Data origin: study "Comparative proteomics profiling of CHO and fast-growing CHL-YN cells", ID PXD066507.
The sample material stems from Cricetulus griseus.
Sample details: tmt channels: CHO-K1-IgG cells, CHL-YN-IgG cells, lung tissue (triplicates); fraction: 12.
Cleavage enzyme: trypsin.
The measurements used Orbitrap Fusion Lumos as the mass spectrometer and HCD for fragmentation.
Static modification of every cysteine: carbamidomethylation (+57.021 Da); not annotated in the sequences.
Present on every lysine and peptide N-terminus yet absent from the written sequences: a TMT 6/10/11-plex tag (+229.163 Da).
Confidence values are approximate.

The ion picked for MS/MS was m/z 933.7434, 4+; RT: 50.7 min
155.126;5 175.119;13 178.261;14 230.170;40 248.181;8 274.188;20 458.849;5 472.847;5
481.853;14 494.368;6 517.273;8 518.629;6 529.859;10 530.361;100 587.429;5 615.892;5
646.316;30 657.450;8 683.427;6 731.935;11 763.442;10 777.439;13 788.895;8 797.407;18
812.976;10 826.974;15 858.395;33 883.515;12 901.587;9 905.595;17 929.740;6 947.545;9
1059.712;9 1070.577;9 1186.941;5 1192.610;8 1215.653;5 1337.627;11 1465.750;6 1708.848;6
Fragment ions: y1 = 175.119 | cleaved tag = 230.170 | y2 = 274.188 | b2++ = 472.847 | y4 = 517.273 | b1 = 587.429 | y5 = 646.316 | y11-NH3++ = 788.895 | y11++ = 797.407 | y7 = 858.395 | y8 = 1215.653 | y20++ = 1337.627 | y10 = 1465.750 | y12 = 1708.848
Peptide matches:
#1 KKNGNYCVLQMDQSYKPDENEVR, 99%
Mods: only the fixed ones; Precursor error: -3.7 ppm; Taxon: Cricetulus griseus; Observed mass: 3730.944 Da